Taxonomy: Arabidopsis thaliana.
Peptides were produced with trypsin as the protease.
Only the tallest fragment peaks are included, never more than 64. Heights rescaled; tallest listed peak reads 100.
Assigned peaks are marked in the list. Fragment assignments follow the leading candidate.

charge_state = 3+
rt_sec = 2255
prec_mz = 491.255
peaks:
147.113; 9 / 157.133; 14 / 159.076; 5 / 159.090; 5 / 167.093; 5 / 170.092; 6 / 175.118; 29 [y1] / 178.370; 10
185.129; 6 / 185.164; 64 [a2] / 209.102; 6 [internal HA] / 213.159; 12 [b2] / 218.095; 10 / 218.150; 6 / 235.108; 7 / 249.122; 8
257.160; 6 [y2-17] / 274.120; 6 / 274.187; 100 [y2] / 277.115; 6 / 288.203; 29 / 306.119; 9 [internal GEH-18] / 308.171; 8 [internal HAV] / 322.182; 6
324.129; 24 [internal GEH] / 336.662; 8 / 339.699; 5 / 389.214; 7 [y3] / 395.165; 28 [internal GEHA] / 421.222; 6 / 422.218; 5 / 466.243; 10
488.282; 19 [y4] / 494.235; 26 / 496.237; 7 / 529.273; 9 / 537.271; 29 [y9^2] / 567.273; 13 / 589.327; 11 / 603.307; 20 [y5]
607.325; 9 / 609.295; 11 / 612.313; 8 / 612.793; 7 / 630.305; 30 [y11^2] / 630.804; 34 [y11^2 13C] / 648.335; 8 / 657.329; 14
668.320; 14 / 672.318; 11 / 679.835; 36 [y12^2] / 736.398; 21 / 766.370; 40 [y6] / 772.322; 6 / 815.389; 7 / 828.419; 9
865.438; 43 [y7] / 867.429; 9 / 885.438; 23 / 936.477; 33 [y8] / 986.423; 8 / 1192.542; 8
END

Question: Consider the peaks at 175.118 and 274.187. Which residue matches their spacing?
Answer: That is a gap of 99.069, so it matches valine (V) (residue mass 99.068).

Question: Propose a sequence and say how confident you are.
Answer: LVGEHAVYDVDVR
Probability correct: 0.99